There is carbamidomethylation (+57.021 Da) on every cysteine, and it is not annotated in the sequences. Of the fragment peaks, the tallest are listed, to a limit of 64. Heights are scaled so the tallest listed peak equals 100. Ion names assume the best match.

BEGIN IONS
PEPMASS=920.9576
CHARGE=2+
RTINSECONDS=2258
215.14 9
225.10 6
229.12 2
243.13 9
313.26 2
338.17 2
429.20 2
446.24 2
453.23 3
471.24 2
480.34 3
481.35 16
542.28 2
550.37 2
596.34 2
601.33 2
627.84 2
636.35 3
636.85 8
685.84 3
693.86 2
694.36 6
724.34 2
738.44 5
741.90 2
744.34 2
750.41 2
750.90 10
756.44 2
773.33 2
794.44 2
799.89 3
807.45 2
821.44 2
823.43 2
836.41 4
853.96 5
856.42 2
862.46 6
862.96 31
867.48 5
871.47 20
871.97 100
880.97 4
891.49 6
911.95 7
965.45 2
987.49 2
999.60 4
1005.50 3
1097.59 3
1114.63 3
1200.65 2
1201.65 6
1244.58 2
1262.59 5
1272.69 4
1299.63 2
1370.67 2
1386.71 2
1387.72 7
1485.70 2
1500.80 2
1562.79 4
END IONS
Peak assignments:
prec-H3PO4++	871.97
y4	481.35
y14-H3PO4++	750.90
b2	243.13
a2	215.14
y12-H3PO4++	636.85
prec-H2O++	911.95
y13-H3PO4	1387.72
y11-H3PO4	1201.65
y13-H3PO4++	694.36
b12-H3PO4	1262.59
y7-H3PO4	738.44
y8-H3PO4	867.48
y9-H3PO4	999.60
b15-H3PO4	1562.79
y12-H3PO4	1272.69
y7	836.41
b9	1005.50
y12++	685.84
b4-H2O	453.23
y14++	799.89
y10-H3PO4	1114.63
y11	1299.63
b9-H2O	987.49
y12	1370.67
int(ID)	229.12
y11-H3PO4++	601.33
y2	313.26
y15-H3PO4++	807.45
y14-H3PO4	1500.80
b7	744.34
y13	1485.70
y5-H3PO4	550.37
b4	471.24
b5	542.28
y8	965.45
Proposed peptide: EIIDASDK[Label:2H(4)]EGMS[Phospho]PAK[Label:2H(4)]R[Label:13C(6)]
Confidence: 0.99
Monoisotopic mass: 1839.8985 Da
Precursor mass error: +1.2 ppm
Share of listed intensity explained: 68%
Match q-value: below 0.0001
From protein: Serine/threonine-protein kinase PRP4 homolog (PRP4K, Q13523)
Location: 82-97
Measured neutral mass: 1839.901 Da

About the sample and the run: Taxon: Homo sapiens. Recorded for this sample: strain: Jurkat (CD22BBz CAR clone) co-incubated with NALM6; material: cells; time: 15 min co-incubation; extract: phosphopeptides (TiO2 and Fe-NTA enrichment); fraction: high pH fraction 5. The protein sample was treated with trypsin for digestion. The mass spectrometer used was Q Exactive HF-X, with HCD as the fragmentation method.